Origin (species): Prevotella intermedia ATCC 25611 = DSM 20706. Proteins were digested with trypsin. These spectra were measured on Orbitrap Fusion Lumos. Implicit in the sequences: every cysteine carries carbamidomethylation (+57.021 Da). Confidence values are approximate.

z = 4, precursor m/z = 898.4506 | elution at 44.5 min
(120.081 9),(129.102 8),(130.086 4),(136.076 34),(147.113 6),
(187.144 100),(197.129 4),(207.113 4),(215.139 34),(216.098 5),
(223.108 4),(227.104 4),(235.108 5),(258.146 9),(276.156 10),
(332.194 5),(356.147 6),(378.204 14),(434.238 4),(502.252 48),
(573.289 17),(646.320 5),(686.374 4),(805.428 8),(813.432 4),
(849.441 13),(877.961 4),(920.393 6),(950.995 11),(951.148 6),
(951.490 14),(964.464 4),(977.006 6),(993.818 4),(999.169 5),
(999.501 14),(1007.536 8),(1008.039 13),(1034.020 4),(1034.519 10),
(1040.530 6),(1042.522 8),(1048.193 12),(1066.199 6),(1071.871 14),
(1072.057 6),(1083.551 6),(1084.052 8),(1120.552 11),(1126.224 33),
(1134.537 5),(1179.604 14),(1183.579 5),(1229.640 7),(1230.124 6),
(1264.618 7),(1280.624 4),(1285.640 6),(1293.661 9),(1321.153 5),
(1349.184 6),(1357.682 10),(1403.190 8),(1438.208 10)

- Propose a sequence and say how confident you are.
  1. TLYAFGSHQEVSQELFQLYRKTDYIAPEEK [99%]

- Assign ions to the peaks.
  120.081 [Imm-F] | 129.102 [y1-H2O] | 130.086 [y1-NH3] | 136.076 [Imm-Y] | 147.113 [y1] | 187.144 [a2] | 197.129 [b2-H2O] | 207.113 [int(YA-CO)] | 215.139 [b2] | 216.098 [int(SQ)] | 227.104 [int(PE)] | 235.108 [int(YA)] | 258.146 [y2-H2O] | 276.156 [y2] | 356.147 [int(PEE)] | 378.204 [b3] | 502.252 [y4] | 573.289 [y5] | 686.374 [y6] | 813.432 [y13++] | 849.441 [y7] | 950.995 [y15++] | 951.148 [y23+++] | 951.490 [y23+++ iso1] | 964.464 [y8] | 999.169 [y25+++] | 999.501 [y25+++ iso1] | 1007.536 [y16++] | 1008.039 [y16++ iso1] | 1048.193 [y26+++] | 1071.871 [y27+++] | 1072.057 [y17++] | 1126.224 [y28+++] | 1179.604 [y19++] | 1293.661 [y21++] | 1349.184 [y22-NH3++] | 1357.682 [y22++]

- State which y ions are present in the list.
  y1, y2, y4, y5, y6, y7, y8, y13, y15, y16, y17, y19, y21, y22, y23, y25, y26, y27 and y28.

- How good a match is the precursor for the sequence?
  +0.1 ppm, based on a calculated m/z of 898.4505.